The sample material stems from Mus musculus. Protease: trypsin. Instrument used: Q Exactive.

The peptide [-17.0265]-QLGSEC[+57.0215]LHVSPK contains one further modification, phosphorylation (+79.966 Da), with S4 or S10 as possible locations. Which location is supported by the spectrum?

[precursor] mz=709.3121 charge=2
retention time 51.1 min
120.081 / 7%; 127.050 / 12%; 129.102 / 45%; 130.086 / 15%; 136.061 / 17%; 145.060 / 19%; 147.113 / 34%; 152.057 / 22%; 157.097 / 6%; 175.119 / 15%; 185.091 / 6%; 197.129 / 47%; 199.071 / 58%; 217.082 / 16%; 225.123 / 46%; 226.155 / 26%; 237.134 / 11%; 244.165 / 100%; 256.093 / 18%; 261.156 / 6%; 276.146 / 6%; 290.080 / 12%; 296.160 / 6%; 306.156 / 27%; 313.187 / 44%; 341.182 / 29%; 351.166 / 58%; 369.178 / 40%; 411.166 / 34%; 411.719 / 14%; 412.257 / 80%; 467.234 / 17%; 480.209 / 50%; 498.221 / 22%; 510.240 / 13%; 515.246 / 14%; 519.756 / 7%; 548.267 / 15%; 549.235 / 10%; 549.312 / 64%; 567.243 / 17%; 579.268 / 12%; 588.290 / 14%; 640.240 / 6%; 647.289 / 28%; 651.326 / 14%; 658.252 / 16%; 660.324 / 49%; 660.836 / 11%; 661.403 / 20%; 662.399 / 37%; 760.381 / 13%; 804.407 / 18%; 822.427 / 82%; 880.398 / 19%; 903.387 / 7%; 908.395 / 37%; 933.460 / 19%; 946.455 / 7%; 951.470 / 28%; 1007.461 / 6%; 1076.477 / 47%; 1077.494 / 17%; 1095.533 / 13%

For b4 at 369.178, y3 at 411.166 and b8 at 908.395, S10 gives a match and placement on S4 gives none. Modified at S10: [-17.0265]-QLGSEC[+57.0215]LHVS[+79.9663]PK.

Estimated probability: 0.99
Peak labels: 244.17 is y2; 822.43 is y7-H3PO4; 412.26 is y4-H3PO4; 549.31 is y5-H3PO4; 351.17 is b4-H2O; 199.07 is int(SE-H2O); 480.21 is b5-H2O; 660.32 is prec-H3PO4²⁺; 197.13 is a2; 1076.48 is b10-H3PO4; 225.12 is b2; 129.10 is y1-H2O; 313.19 is y3-H3PO4; 369.18 is b4; 662.40 is y6-H3PO4; 908.40 is b8; 147.11 is y1; 411.17 is y3; 341.18 is a4; 951.47 is y8-H3PO4; 647.29 is y5; 226.16 is y2-H2O; 498.22 is b5; 145.06 is int(GS); 880.40 is a8; 217.08 is int(SE); 658.25 is b6; 548.27 is y10-H3PO4²⁺; 130.09 is y1-NH3; 411.72 is y7-H3PO4²⁺; 760.38 is y6; 510.24 is y4; 1095.53 is y10-H3PO4; 127.05 is int(GS-H2O); 290.08 is int(EC[+57.0215]); 237.13 is int(HV); 903.39 is y7-NH3; 519.76 is y9-H3PO4²⁺; 1007.46 is b9; 640.24 is b6-H2O